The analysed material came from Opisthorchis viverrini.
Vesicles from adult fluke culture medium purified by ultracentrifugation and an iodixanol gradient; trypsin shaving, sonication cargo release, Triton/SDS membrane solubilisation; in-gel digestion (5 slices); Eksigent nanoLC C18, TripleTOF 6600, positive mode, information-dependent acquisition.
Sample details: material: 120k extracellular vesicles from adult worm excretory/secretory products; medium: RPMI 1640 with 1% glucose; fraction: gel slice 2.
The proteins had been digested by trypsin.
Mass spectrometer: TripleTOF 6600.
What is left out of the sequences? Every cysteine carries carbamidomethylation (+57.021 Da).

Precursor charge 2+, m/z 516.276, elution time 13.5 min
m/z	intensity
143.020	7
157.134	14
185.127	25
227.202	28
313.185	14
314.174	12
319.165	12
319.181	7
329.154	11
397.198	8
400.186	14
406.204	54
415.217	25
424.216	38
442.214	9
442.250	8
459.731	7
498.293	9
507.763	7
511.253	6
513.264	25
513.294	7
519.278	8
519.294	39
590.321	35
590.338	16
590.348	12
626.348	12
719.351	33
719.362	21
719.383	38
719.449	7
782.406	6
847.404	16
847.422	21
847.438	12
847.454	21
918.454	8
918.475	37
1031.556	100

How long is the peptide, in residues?
Number of residues: 10.

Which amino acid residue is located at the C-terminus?
It is arginine (R).

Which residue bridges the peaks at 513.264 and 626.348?
The match is leucine or isoleucine (L/I): gap 113.084, residue mass 113.084.

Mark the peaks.
319.17 -> y3 +SGR, 406.20 -> y4 +S, 519.29 -> y5 +I, 590.32 -> y6 +A, 719.36 -> y7 +E, 847.42 -> y8 +Q, 424.22 -> y8^2+, 918.45 -> y9 +A, 459.73 -> y9^2+, 185.13 -> b2 +IA, 313.19 -> b3 +Q, 513.26 -> b5 +EA, 626.35 -> b6 +I, 415.22 -> y8-H2O^2+, 782.41 -> b8-H2O, 157.13 -> a2, 507.76 -> precursor-NH3^2+

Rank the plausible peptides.
IAQEAISSGR, 99%

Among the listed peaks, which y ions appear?
y3, y4, y5, y6, y7, y8 and y9.

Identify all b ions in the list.
b2, b3, b5 and b6.

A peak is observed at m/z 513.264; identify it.
m/z 513.264 represents b5, namely the first 5 residues (IAQEA), charge 1+.